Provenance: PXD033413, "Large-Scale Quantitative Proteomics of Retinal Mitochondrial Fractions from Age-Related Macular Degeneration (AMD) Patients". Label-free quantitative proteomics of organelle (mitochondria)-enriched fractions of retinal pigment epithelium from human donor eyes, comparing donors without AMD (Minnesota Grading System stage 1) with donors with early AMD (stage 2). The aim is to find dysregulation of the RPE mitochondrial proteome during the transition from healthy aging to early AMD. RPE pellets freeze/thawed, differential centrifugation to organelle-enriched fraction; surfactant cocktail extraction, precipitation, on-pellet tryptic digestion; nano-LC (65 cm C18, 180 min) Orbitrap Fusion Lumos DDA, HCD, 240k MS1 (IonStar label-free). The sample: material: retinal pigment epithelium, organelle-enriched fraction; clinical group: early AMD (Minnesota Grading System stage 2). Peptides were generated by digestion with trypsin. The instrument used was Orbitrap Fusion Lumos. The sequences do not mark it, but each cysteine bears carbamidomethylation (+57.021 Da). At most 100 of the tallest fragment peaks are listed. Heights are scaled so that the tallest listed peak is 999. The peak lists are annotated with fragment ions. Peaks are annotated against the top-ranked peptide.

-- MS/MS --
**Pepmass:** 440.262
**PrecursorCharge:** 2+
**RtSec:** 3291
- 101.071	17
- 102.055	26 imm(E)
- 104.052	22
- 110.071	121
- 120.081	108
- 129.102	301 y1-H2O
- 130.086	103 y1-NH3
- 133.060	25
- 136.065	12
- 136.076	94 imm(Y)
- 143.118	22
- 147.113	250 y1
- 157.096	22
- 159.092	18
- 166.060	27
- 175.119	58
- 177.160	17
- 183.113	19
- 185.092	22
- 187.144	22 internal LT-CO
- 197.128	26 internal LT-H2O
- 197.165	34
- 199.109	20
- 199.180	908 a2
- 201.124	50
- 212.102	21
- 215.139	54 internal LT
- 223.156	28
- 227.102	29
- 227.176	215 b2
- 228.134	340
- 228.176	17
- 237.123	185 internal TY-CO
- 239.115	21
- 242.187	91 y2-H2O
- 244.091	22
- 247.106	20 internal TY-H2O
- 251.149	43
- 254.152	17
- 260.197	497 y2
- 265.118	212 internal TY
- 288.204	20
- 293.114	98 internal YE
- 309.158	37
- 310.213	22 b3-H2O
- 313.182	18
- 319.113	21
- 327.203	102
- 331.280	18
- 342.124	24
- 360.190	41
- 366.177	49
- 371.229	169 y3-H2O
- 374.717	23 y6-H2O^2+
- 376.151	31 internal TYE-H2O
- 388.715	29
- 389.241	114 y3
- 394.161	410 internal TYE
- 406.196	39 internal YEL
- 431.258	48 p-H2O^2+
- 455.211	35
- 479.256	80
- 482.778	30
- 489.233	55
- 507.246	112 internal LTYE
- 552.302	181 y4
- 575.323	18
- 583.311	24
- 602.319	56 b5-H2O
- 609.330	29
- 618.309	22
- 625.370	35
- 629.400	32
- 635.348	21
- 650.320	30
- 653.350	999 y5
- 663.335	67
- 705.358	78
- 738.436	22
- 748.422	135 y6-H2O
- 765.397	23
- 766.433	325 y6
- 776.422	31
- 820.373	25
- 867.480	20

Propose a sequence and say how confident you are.
LLTYELK
Probability: 99%

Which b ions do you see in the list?
b2.

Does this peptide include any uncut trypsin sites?
No missed sites.

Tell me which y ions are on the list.
y1, y2, y3, y4, y5 and y6.

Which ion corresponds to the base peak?
The signal at m/z 653.350 is annotated y5: the last 5 residues (TYELK), charge 1+.